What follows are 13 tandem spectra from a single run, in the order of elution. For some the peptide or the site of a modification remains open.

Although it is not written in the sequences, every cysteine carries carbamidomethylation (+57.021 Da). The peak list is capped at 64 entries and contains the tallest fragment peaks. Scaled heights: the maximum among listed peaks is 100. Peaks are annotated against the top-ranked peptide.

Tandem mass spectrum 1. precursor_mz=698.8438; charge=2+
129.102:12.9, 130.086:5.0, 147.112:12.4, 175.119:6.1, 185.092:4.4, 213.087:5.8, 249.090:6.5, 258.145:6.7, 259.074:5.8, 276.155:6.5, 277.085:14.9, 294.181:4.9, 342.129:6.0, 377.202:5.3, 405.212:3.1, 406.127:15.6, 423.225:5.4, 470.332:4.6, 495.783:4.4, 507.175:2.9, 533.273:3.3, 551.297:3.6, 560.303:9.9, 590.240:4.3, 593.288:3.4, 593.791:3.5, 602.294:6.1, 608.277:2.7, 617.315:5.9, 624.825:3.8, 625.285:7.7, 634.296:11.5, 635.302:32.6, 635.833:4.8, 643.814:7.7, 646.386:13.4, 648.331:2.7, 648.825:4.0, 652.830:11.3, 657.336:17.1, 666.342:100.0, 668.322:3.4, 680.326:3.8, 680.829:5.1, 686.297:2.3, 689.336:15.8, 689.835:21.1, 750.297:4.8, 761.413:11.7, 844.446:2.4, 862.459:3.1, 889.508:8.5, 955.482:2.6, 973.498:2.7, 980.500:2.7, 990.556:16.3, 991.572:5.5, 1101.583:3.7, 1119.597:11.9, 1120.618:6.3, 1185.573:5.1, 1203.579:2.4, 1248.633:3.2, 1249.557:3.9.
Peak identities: y1 +K 147.112, y2 +E 276.155, y3 +T 377.202, y5 +RL 646.386, y6 +D 761.413, y7 +K 889.508, y8 +T 990.556, y8^2 495.783, y9 +E 1119.597, y9^2 560.303, y10 +E 1248.633, y10^2 624.825, b2 +M(+15.99)E 277.085, b3 +E 406.127, b4 +T 507.175, b6 +KD 750.297, b10^2 625.285, y1-18 129.102, y1-17 130.086, y2-18 258.145, y9-18 1101.583, y9-18^2 551.297, b2-64 213.087, b2-18 259.074, b3-64 342.129, b6-64 686.297, b8-64 955.482, b10-64 1185.573, a2 249.090, precursor-64^2 666.342, precursor-18^2 689.336, precursor-17^2 689.835
Proposed peptide: M(+15.99)EETKDRLTEK via the M+1 peak
How sure: confident, 99%
Intensity explained: 65%
Precursor neutral mass: 1395.673 Da (M+1 peak)

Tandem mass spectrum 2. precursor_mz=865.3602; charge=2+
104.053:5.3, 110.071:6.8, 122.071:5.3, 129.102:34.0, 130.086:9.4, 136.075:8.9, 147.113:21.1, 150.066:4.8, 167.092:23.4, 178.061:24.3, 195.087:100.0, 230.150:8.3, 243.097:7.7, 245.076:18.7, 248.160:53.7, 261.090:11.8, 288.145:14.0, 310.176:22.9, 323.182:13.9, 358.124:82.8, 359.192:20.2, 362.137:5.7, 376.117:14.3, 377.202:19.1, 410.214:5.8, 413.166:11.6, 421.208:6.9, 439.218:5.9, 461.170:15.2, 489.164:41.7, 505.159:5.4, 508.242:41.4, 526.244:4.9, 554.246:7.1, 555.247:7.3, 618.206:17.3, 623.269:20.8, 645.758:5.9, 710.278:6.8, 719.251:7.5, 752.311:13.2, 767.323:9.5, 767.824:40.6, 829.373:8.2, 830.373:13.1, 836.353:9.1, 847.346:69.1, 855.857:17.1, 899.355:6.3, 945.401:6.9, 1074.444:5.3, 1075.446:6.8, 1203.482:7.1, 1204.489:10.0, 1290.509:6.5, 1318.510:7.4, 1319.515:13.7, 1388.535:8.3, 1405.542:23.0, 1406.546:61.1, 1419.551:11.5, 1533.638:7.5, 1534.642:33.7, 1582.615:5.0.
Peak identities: y1 +K 147.113, y2 +Y 310.176, y3 +E 439.218, y4 +D 554.246, y7 +DFQ(+0.98) 945.401, y8 +E 1074.444, y9 +E 1203.482, y10 +D 1318.510, y11 +S 1405.542, y12 +K 1533.638, y12^2 767.323, b2 +GH 195.087, b3 +K 323.182, b4 +S 410.214, y1-18 129.102, y1-17 130.086, y3-18 421.208, a2 167.092, precursor-17^2 855.857, Imm-H 110.071, Imm-Y 136.075, y4 13C 555.247, y12^2 13C 767.824, y8 13C 1075.446, y9 13C 1204.489, y10 13C 1319.515, y11 13C 1406.546, y12 13C 1534.642
Proposed peptide: GHKSDEEDFQ(+0.98)DEYK via the M+2 peak
How sure: probable, 90%
Intensity explained: 46%
Precursor neutral mass: 1728.706 Da (M+2 peak)

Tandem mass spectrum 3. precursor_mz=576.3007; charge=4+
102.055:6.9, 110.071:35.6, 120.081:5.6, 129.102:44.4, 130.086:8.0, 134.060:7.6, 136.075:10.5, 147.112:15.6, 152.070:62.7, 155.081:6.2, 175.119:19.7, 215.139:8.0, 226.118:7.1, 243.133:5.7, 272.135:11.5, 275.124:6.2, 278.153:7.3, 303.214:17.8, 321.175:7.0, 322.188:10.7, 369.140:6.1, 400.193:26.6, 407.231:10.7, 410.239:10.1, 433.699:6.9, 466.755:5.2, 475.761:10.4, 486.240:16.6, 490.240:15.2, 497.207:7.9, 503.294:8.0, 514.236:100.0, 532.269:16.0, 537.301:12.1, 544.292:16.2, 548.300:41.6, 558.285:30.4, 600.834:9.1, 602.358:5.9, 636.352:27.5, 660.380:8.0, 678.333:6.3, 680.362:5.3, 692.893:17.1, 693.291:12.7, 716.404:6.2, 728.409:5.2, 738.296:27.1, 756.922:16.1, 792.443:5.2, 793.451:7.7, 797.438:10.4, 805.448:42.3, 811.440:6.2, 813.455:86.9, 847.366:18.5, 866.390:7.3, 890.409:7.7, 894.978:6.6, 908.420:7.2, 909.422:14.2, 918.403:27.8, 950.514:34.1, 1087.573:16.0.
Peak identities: none
Proposed peptide: unassigned
Precursor neutral mass: 2301.174 Da

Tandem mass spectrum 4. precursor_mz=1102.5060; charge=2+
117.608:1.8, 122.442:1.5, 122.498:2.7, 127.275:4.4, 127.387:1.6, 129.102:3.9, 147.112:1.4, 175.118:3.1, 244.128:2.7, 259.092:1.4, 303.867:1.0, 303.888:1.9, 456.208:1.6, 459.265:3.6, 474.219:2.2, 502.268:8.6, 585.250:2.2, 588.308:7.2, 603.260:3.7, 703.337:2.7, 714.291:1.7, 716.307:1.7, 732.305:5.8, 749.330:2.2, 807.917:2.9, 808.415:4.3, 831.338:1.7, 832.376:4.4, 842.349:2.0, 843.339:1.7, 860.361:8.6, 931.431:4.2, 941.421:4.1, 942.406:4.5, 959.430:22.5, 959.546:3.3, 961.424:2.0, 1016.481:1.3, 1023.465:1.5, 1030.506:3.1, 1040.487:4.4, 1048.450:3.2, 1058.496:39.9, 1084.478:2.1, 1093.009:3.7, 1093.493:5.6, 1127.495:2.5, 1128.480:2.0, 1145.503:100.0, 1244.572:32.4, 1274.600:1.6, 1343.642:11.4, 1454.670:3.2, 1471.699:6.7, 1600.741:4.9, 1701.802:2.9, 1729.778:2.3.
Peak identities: y1 +R 175.118, y4 +ANV 459.265, y5 +E 588.308, y6 +D 703.337, y7 +E 832.376, y8 +E 961.424, y9 +S 1048.450, y10 +P 1145.503, y11 +V 1244.572, y12 +V 1343.642, y13 +Q 1471.699, y14 +E 1600.741, y15 +E 1729.778, b2 +KD 244.128, b4 +TE 474.219, b5 +E 603.260, b6 +E 732.305, b7 +Q 860.361, b8 +V 959.430, b9 +V 1058.496, y10-18 1127.495, y10-17 1128.480, y13-17 1454.670, b4-18 456.208, b5-18 585.250, b6-18 714.291, b7-18 842.349, b7-17 843.339, b8-18 941.421, b8-17 942.406, b9-18 1040.487, a8 931.431, a9 1030.506, precursor-17^2 1093.493, internal-EE 259.092
Proposed peptide: KDTEEEQVVPSEEDEANVR via the M+1 peak
How sure: confident, 99%
Intensity explained: 84%
Precursor neutral mass: 2202.997 Da (M+1 peak)

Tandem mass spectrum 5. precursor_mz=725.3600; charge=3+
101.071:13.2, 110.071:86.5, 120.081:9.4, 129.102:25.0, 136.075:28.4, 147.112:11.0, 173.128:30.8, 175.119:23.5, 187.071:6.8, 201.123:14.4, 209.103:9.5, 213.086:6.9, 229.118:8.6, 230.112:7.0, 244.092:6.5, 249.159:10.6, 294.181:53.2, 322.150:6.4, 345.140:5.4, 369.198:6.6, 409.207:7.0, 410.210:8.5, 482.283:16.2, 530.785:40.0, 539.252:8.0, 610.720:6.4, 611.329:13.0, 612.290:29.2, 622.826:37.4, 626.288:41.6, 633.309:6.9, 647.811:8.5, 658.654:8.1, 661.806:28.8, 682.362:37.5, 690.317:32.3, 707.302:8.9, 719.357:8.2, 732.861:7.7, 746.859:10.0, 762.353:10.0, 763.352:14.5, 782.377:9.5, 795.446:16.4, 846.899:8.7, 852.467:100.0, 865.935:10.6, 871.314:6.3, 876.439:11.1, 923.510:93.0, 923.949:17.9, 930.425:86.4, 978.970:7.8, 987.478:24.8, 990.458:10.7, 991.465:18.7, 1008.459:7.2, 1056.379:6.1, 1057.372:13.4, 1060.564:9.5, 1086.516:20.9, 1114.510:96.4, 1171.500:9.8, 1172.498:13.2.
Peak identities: y1 +R 175.119, y3 +GH 369.198, y4 +L 482.283, y5 +E 611.329, y6 +A 682.362, y7 +L 795.446, y8 +G 852.467, y9 +A 923.510, y10 +H 1060.564, y10^2 530.785, y12^2 +P(+15.99)A 622.826, y17^2 865.935, y19^2 +QD 987.478, y19^3 658.654, b2 +SL 201.123, b9 930.425, b11 +P(+15.99)A 1114.510, b12^2 +H 626.288, b13^2 +A 661.806, b14^2 +G 690.317, b15^2 +L 746.859, b16^2 +A 782.377, b17^2 +E 846.899, y19-17^2 978.970, a2 173.128, a11 1086.516, precursor-18^3 719.357, internal-DA 187.071, internal-AH 209.103, internal-QD 244.092, internal-P(+15.99)AH 322.150, Imm-Q 101.071, Imm-H 110.071
Proposed peptide: SLQDASRGDP(+15.99)AHAGLAELGHR
How sure: likely, 75%
Precursor neutral mass: 2173.058 Da

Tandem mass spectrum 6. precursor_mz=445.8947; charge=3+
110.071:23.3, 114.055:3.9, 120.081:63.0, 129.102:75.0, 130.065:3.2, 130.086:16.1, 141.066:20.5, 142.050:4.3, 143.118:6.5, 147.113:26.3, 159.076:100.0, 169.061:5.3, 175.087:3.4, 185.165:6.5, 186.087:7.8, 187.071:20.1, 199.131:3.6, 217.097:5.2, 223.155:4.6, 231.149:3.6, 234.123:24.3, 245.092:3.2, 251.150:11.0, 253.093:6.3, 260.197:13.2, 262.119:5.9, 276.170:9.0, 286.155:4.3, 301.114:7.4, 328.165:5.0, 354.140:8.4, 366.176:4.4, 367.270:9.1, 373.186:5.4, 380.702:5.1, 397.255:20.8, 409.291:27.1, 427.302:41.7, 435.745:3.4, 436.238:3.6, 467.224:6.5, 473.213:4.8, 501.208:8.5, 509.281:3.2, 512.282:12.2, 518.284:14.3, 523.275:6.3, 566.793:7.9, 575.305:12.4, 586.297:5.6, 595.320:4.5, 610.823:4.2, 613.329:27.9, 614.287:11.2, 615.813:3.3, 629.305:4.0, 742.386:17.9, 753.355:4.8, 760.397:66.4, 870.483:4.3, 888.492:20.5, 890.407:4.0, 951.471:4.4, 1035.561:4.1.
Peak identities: y1 +K 147.113, y2 +L 260.197, y3 +H 397.255, y3^2 199.131, y4 +D 512.282, y5 +T 613.329, y6 +F 760.397, y6^2 380.702, y7 +K 888.492, y8 +F 1035.561, y8^2 518.284, y9^2 +N 575.305, y10^2 +A 610.823, b2 +N(+0.98)A 187.071, b3 +N 301.114, y1-18 129.102, y1-17 130.086, y5-18 595.320, y6-18 742.386, y7-18 870.483, y7-18^2 435.745, y7-17^2 436.238, y8-18^2 509.281, y9-17^2 566.793, b2-18 169.061, a2 159.076, internal-AN 186.087, internal-HL-28 223.155, internal-NF-28 234.123, internal-HL 251.150, internal-DH 253.093, internal-NF 262.119, internal-FK 276.170, internal-TDH 354.140, internal-DHL 366.176, internal-TDHL 467.224, internal-FTDH 501.208, Imm-H 110.071, Imm-F 120.081
Proposed peptide: N(+0.98)ANFKFTDHLK
How sure: confident, 98%
Intensity explained: 77%
Precursor neutral mass: 1334.662 Da

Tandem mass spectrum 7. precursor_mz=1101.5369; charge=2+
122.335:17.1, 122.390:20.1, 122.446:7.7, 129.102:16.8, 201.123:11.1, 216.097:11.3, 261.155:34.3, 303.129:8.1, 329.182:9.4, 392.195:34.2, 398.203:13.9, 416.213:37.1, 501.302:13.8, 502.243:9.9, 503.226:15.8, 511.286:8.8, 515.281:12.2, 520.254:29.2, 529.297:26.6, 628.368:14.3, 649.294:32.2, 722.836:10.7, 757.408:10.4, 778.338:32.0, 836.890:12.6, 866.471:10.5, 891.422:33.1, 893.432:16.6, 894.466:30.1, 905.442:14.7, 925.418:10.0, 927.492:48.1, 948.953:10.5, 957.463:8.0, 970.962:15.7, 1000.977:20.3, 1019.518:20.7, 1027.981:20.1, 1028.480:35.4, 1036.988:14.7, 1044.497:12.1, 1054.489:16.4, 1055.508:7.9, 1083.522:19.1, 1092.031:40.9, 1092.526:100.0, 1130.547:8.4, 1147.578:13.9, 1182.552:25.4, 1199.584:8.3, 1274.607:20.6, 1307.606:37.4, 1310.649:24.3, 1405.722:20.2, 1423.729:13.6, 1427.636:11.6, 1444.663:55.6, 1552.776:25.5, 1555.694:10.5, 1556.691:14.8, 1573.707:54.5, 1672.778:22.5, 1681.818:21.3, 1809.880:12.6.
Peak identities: y2 +NK 261.155, y3 +M 392.195, y4 +Q 520.254, y5 +E 649.294, y6 +E 778.338, y7 +L 891.422, y8 +K 1019.518, y9 +Q 1147.578, y10 +C 1307.606, y11 +H 1444.663, y11^2 722.836, y12 +E 1573.707, y13 +V 1672.778, y13^2 836.890, y14^2 +L 893.432, y15^2 +Q 957.463, y16^2 +S 1000.977, y17^2 +S 1044.497, b2 +LS 201.123, b4 +SQ 416.213, b5 +L 529.297, b6 +V 628.368, b7 +E 757.408, b8 +H 894.466, b9 +C 1054.489, b10 +Q 1182.552, b11 +K 1310.649, b12 +L 1423.729, b13 +E 1552.776, b14 +E 1681.818, b15 +Q 1809.880, b15^2 905.442, b16^2 +M 970.962, b17^2 +N 1027.981, y1-18 129.102, y4-18 502.243, y4-17 503.226, y9-17 1130.547, y11-17 1427.636, y12-18 1555.694, y12-17 1556.691, y15-17^2 948.953, b4-18 398.203, b5-18 511.286, b12-18 1405.722, a5 501.302, a8 866.471, precursor-18^2 1092.031, precursor-17^2 1092.526, internal-SQ 216.097, internal-SSQ 303.129, internal-SQL 329.182, b17^2 13C 1028.480
Proposed peptide: LSSQLVEHCQKLEEQMNK via the M+1 peak
How sure: confident, 99%
Intensity explained: 86%
Precursor neutral mass: 2201.059 Da (M+1 peak)

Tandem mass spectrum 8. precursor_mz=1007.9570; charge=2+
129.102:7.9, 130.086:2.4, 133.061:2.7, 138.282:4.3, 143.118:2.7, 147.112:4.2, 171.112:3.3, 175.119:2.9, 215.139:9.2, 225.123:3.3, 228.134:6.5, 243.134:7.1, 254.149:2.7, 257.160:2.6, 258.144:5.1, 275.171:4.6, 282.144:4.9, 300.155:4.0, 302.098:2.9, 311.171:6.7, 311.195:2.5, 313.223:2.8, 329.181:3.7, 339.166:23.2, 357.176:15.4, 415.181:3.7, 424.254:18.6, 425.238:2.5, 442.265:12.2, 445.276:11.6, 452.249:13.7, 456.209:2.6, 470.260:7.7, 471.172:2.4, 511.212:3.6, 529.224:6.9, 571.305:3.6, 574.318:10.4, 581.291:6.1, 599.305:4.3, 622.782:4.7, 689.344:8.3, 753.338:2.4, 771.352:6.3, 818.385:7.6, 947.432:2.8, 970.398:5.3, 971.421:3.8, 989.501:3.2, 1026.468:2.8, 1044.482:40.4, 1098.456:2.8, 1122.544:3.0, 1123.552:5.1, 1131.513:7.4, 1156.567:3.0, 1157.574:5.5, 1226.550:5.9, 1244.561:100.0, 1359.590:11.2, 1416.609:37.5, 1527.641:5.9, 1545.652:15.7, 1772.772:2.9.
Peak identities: y1 +K 147.112, y2 +Q 275.171, y4 +GI 445.276, y5 +E 574.318, y6 +D 689.344, y7 +E 818.385, y8 +E 947.432, y9 +P 1044.482, y10 +S 1131.513, y11 +P(+15.99) 1244.561, y11^2 622.782, y12 +D 1359.590, y13 +G 1416.609, y14 +E 1545.652, y17 +GGL 1772.772, b2 +EL 243.134, b3 +G 300.155, b4 +G 357.176, b5 +L 470.260, b6 +E 599.305, b8 +GD 771.352, b10 +P(+15.99)S 971.421, y1-18 129.102, y1-17 130.086, y2-18 257.160, y2-17 258.144, y9-18 1026.468, y11-18 1226.550, y14-18 1527.641, b2-18 225.123, b3-18 282.144, b4-18 339.166, b5-18 452.249, b6-18 581.291, b8-18 753.338, a2 215.139, a4 329.181, a5 442.265, a6 571.305, internal-LG-28 143.118, internal-LG 171.112, internal-LGG 228.134, internal-EGD 302.098, internal-LEGD 415.181, internal-PEED 471.172
Proposed peptide: ELGGLEGDP(+15.99)SPEEDEGIQK
How sure: probable, 90%
Intensity explained: 84%
Precursor neutral mass: 2013.899 Da

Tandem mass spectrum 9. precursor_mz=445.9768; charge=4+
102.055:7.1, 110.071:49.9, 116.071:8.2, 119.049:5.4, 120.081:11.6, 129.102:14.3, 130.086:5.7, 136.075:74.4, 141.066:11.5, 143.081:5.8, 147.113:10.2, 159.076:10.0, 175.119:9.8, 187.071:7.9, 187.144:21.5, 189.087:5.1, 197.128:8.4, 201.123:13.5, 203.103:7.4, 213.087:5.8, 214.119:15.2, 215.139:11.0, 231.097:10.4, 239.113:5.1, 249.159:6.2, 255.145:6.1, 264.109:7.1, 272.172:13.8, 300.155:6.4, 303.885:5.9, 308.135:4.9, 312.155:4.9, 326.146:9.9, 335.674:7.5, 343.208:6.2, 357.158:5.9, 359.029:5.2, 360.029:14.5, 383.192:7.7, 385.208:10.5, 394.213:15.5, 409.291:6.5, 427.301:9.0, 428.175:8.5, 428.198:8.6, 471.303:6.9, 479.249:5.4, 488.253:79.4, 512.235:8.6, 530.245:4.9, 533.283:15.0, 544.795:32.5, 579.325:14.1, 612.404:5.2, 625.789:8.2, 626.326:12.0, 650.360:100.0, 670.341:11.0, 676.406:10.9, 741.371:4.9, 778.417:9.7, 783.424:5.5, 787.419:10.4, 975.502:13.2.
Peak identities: y1 +R 175.119, y2 +P 272.172, y3 +A 343.208, y4 +K 471.303, y6 +H(+15.99)Y 787.419, y6^2 394.213, y8 +ST 975.502, y8^2 488.253, y9^2 +L 544.795, y10^2 +Y 626.326, y12^2 +TE 741.371, b2 +AD 187.071, b3 +L 300.155, b5 +TE 530.245, y2-17 255.145, y8-18^2 479.249, b4-18 383.192, b5-18 512.235, a2 159.076, internal-LT-28 187.144, internal-ST 189.087, internal-LT-18 197.128, internal-LS 201.123, internal-TE-28 203.103, internal-TE-18 213.087, internal-LT 215.139, internal-TE 231.097, Imm-E 102.055, Imm-H 110.071, Imm-Y 136.075
Proposed peptide: ADLTEYLSTH(+15.99)YKAPR
How sure: possible, 40%
Precursor neutral mass: 1779.878 Da

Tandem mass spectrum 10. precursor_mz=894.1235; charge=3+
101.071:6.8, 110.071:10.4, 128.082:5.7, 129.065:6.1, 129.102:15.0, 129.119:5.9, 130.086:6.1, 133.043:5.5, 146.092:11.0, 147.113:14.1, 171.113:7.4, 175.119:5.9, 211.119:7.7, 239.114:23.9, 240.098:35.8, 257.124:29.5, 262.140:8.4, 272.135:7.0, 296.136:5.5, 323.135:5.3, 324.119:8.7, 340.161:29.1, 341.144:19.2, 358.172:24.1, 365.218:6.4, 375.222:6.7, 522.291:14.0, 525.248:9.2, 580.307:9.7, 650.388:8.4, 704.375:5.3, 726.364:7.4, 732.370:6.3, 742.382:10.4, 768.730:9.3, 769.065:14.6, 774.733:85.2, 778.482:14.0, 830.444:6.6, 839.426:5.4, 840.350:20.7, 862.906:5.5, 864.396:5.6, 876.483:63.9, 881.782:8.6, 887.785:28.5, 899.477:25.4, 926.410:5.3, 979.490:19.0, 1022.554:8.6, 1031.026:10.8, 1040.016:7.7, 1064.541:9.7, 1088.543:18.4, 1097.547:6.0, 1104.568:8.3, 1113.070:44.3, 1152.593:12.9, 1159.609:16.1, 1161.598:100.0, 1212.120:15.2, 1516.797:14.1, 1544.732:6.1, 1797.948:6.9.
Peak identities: y1 +K 147.113, y2 +D 262.140, y3 +L 375.222, y4 +F 522.291, y5 +K 650.388, y6 +K 778.482, y8 +ED 1022.554, y9 +H 1159.609, y9^2 580.307, y16 1797.948, y16^2 899.477, y17^2 +C 979.490, y19^2 +GL 1064.541, y20^2 +P 1113.070, y21^2 +P 1161.598, y21^3 774.733, y22^2 +T 1212.120, b2 +QQ 257.124, b3 +T 358.172, y1-18 129.102, y1-17 130.086, y7-17 876.483, y21-18^2 1152.593, b2-18 239.114, b2-17 240.098, b3-18 340.161, b3-17 341.144, b7-18 704.375, b8-18 864.396, a1 101.071, precursor-18^3 887.785, internal-AG 129.065, internal-GL 171.113, internal-PPGL 365.218, internal-PPGLC 525.248, Imm-H 110.071, Imm-C(cam) 133.043
Proposed peptide: QQTPPGLCPLAGNSVHEDKKFLDK via the M+1 peak
How sure: confident, 99%
Intensity explained: 76%
Precursor neutral mass: 2679.349 Da (M+1 peak)

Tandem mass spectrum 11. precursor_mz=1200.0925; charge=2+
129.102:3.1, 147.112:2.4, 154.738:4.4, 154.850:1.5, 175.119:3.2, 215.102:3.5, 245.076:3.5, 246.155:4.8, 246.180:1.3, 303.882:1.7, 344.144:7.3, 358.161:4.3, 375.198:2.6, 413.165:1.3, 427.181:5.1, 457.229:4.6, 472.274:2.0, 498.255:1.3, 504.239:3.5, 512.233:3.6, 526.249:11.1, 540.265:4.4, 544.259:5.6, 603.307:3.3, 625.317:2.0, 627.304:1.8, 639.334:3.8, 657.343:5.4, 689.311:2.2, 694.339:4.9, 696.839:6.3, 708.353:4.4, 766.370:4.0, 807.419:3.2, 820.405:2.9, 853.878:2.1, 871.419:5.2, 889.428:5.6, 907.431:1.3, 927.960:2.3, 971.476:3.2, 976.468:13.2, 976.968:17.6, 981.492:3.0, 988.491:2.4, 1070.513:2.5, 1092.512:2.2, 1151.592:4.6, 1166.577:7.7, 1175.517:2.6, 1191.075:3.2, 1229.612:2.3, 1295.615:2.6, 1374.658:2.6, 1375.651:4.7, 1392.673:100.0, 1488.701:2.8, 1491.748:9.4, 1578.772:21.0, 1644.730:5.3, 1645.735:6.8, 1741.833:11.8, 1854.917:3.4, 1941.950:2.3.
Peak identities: y1 +R 175.119, y2 +A 246.155, y3 +E 375.198, y4 +E 504.239, y5 +V 603.307, y6 +Y 766.370, y8 +SK 981.492, y10 +GQ 1166.577, y11 +E 1295.615, y12 +P 1392.673, y12^2 696.839, y13 +V 1491.748, y14 +S 1578.772, y15 +Y 1741.833, y15^2 871.419, y16 +L 1854.917, y16^2 927.960, y17 +S 1941.950, y17^2 971.476, b2 +VD 215.102, b3 +E 344.144, b4 +L 457.229, b5 +S 544.259, b6 +L 657.343, b7 +Y 820.405, b8 +S 907.431, y12-18 1374.658, y12-17 1375.651, b5-18 526.249, b6-18 639.334, b8-18 889.428, b9-18 988.491, precursor-17^2 1191.075, internal-DE 245.076, internal-DEL 358.161, internal-PEGQSK 627.304
Proposed peptide: VDELSLYSVPEGQSKYVEEAR via the M+1 peak
How sure: confident, 99%
Intensity explained: 71%
Precursor neutral mass: 2398.170 Da (M+1 peak)

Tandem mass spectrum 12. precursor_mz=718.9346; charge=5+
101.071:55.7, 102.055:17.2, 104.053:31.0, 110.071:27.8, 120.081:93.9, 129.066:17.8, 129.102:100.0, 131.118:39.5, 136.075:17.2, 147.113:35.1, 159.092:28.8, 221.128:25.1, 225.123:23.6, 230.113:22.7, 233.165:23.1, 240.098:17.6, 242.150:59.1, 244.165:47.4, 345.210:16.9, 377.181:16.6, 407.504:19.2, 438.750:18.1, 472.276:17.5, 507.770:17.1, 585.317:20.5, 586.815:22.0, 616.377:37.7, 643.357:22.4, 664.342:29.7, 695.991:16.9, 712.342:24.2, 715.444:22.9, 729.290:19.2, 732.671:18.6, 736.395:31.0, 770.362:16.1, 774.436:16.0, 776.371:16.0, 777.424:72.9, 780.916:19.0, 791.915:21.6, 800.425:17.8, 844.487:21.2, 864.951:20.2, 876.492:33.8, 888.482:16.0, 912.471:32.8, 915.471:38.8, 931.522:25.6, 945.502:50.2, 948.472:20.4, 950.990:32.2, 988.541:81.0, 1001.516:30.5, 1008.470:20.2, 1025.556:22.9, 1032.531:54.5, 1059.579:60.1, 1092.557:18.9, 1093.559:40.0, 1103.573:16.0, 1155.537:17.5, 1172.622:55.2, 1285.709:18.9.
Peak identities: y1 +K 147.113, y2 +P 244.165, y3 +T 345.210, y8 912.471, y9 +L 1025.556, y10 +F 1172.622, y10^2 586.815, y11 +I 1285.709, y11^2 643.357, y12^2 +W 736.395, y13^2 +Q 800.425, y14^2 +E 864.951, y15^2 +T 915.471, y16^2 +A 950.990, y17^2 +T 1001.516, b2 +LQ 242.150, b12^2 729.290, y1-18 129.102, y13-17^2 791.915, b2-17 225.123, Imm-Q 101.071, Imm-E 102.055, Imm-M 104.053, Imm-H 110.071, Imm-F 120.081, Imm-W 159.092
Proposed peptide: LQSECHPDTCTQMTATEQWIFLCAAHKTPK via the M+1 peak
How sure: confident, 99%
Intensity explained: 47%
Precursor neutral mass: 3589.637 Da (M+1 peak)

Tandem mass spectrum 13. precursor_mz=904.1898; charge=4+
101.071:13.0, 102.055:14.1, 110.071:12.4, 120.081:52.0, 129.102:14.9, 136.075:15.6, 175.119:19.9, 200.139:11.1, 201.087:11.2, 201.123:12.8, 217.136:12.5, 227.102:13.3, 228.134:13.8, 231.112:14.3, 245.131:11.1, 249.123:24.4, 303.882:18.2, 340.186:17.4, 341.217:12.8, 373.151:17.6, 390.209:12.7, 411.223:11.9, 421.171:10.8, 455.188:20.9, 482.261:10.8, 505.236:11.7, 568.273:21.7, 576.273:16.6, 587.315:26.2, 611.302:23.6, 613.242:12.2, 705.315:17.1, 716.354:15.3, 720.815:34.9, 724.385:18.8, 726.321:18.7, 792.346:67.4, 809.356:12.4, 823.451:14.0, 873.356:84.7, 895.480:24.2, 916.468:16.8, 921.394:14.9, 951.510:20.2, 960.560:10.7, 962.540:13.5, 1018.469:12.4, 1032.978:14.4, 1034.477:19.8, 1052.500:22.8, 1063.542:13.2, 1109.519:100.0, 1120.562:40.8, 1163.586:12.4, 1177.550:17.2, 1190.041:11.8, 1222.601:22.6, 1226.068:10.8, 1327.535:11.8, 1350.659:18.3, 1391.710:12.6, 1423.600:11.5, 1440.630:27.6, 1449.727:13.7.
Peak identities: y1 +R 175.119, y3 +QS 390.209, y4 +D 505.236, y5 +A 576.273, y6 +E 705.315, y7 +S 792.346, y9 +FI 1052.500, y10 +G 1109.519, y11 +L 1222.601, y12 +Q 1350.659, y13 +V 1449.727, b5 613.242, b6 +L 726.321, b7 +M(+15.99) 873.356, b11 1327.535, b12 +I 1440.630, b12^2 720.815, y9-18 1034.477, b7-64 809.356, b12-17 1423.600, internal-NI-28 200.139, internal-AE 201.087, internal-LS 201.123, internal-PE 227.102, internal-NI 228.134, internal-IPE 340.186, internal-LVQ 341.217, internal-PELA 411.223, internal-PNEN 455.188, internal-PELAA 482.261, internal-PNENI 568.273, internal-PELAAE 611.302, Imm-Q 101.071, Imm-E 102.055, Imm-H 110.071, Imm-F 120.081
Proposed peptide: HLSCDLM(+15.99)PNENIPELAAELVQLGFISEADQSR via the M+1 peak
How sure: confident, 99%
Intensity explained: 64%
Precursor neutral mass: 3612.730 Da (M+1 peak)

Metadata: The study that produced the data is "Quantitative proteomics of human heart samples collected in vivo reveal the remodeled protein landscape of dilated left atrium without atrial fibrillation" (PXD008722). Material from Homo sapiens was analysed. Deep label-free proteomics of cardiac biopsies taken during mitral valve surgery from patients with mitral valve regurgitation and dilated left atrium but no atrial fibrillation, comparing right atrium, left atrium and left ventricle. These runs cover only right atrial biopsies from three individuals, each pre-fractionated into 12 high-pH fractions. Sample conditions: material: right atrium biopsy; clinical group: mitral valve regurgitation; fraction: 4. Digested with trypsin. Run on Q Exactive, fragmented with HCD.